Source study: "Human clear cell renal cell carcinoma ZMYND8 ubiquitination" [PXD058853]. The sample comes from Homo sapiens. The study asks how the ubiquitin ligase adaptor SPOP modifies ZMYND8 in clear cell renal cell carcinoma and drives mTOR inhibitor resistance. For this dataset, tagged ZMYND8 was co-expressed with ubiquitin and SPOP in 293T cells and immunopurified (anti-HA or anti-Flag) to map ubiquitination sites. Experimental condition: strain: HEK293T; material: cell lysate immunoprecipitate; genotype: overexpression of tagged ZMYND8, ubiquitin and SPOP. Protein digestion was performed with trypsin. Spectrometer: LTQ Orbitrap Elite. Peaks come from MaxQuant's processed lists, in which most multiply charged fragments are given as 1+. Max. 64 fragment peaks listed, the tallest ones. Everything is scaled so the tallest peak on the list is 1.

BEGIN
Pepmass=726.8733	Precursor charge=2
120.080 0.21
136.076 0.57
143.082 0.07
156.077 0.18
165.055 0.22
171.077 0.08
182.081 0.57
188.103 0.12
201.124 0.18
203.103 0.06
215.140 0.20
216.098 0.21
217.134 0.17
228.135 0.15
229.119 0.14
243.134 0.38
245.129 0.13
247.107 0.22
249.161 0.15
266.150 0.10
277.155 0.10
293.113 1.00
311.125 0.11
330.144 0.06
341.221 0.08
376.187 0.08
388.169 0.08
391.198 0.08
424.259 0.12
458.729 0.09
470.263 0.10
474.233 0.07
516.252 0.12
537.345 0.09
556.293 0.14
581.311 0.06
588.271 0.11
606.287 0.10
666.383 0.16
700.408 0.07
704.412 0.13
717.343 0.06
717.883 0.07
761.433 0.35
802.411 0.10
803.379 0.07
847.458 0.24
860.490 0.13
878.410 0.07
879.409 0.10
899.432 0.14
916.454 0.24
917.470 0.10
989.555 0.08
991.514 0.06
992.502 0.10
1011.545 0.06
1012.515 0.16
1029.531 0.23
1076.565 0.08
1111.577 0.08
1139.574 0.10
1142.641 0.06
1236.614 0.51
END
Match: YLNTNPVGGLLEY
Certainty: 99%
Chemical formula: C67H101N15O21
Monoisotopic mass: 1451.7296 Da
Precursor error: +1.7 ppm
Intensity explained: 42%
Cleavages seen: 8 of 12
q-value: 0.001
Protein match: Double-stranded RNA-specific adenosine deaminase (ADAR, P55265)
Species: Homo sapiens
Observed mass: 1451.732 Da
Specificity: one end was not made by the enzyme
Peak annotations: {"y1+": 182.08, "y2+": 311.13, "y8+": 847.46, "b2+": 277.16, "b3+": 391.20, "b5+": 606.29, "b7+": 802.41, "b9+": 916.45, "b10+": 1029.53, "y2-H2O+": 293.11, "b4-H2O+": 474.23, "b9-NH3+": 899.43, "b10-NH3+": 1012.52, "a2+": 249.16, "GGL internal": 228.14, "NTN internal": 330.14, "GGLL internal": 341.22, "PVGGL internal": 424.26, "immonium Y": 136.08}